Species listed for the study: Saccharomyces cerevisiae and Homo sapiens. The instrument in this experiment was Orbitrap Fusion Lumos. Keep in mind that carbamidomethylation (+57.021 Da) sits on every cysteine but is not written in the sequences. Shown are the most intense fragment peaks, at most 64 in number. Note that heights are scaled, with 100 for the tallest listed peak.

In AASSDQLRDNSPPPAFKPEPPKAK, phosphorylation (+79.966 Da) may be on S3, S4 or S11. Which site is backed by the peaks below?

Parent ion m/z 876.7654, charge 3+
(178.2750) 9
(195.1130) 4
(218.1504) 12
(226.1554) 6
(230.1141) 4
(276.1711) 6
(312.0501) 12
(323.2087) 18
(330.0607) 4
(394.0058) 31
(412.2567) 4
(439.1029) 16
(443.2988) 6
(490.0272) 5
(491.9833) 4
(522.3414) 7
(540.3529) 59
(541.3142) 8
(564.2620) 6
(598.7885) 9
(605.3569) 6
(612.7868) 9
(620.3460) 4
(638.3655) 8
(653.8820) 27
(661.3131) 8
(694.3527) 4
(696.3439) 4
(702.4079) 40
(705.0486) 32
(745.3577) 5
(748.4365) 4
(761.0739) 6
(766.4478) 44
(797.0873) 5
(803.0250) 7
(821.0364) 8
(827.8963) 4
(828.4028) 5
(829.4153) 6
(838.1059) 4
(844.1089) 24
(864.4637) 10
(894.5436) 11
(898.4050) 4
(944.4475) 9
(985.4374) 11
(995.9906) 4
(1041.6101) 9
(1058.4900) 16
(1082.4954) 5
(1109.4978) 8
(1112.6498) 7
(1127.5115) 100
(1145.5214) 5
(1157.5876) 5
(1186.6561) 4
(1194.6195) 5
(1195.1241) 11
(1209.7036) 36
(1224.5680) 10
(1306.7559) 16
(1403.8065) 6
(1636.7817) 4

The answer is S11, corresponding to AASSDQLRDNS(+79.97)PPPAFKPEPPKAK. Agreement with b8 at 829.4153, b9 at 944.4475 and b10 at 1058.4900 is found for S11 but not for S4. The fragment evidence, b8 at 829.4153, b9 at 944.4475 and b10 at 1058.4900, agrees with S11 but not with S3.

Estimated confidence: near certain, 99%
Marked peaks:
195.11,internal PP
218.15,y2
226.16,internal KP
230.11,b3
276.17,internal FK
323.21,internal PPK
443.30,y4
540.35,y5
541.31,internal PPAFK
564.26,b11-H3PO4^2
605.36,y11^2
612.79,b12-H3PO4^2
620.35,internal PEPPKA
638.37,internal PPPAFK
653.88,y12^2
661.31,b13-H3PO4^2
702.41,y13^2
745.36,b15-H3PO4^2
748.44,y7-H2O
766.45,y7
829.42,b8
844.11,prec-H3PO4^3
894.54,y8
944.45,b9
995.99,b19-H3PO4^2
1041.61,y9
1058.49,b10
1112.65,y10
1127.51,b11-H3PO4
1194.62,y22-H3PO4^2
1195.12,y22-H3PO4^2 isotope
1209.70,y11
1224.57,b12-H3PO4
1306.76,y12
1403.81,y13
1636.78,b16-H3PO4